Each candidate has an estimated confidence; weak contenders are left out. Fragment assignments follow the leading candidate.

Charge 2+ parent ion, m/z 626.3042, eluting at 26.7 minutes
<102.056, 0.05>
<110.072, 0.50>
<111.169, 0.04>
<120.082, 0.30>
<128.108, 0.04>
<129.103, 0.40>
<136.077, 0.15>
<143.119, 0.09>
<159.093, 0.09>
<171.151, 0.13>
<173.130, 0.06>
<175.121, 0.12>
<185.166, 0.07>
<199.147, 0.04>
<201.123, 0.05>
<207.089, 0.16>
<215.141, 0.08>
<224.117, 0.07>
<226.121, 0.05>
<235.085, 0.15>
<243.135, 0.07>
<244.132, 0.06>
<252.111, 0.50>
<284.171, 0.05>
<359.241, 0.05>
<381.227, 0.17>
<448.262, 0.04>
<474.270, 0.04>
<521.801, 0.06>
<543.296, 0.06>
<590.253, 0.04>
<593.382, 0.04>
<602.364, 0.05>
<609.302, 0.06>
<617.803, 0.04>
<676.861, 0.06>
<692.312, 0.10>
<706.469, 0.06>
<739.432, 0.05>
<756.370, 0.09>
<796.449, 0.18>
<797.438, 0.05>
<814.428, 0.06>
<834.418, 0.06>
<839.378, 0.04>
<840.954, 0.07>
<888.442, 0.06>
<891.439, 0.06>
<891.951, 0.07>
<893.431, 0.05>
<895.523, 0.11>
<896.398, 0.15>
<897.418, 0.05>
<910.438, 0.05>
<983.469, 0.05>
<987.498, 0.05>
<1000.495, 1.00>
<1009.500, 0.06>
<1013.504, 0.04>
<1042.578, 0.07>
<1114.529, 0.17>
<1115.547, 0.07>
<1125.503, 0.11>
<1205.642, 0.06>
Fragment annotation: y8 (1000.495) | b2 (252.111) | immonium H (110.072) | immonium F (120.082) | y9 (1114.529) | b2-NH3 (235.085) | y1 (175.121) | y6 (756.370) | a2 (224.117) | y5 (609.302) | immonium E (102.056) | y8-NH3 (983.469)
Likeliest peptide: HNPFFSEFAR [secure, 98%]
Formula: C59H78N16O15 | Monoisotopic mass: 1250.5833 Da | Error: +8.5 ppm | Explained intensity: 43% | Bonds covered: 5 of 9 | Source protein: MBL fold metallo-hydrolase (C3Y92_04200, A0A4P6HI55) | Residues: 199-208 | Precursor neutral mass: 1250.594 Da
Looks chimeric with: VVESTDKEVWLVLPHK, 3+, precursor 627.02. Ions: b2 (199.147) | y2 (284.171) | y3 (381.227) | y5 (593.382) | y6 (706.469) | b8 (888.442) | b9 (987.498)

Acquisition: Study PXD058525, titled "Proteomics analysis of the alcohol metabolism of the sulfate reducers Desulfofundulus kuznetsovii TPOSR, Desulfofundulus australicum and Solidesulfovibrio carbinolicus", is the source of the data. Recorded for this sample: material: cells; genotype: wild type; treatment: electron donor: ethanol; dose: 20 mM; medium: sulfate basal medium with cobalt and vitamin B12; time: mid-exponential phase. The digesting enzyme was trypsin. Note that the data were acquired on Orbitrap Exploris 480 with HCD fragmentation.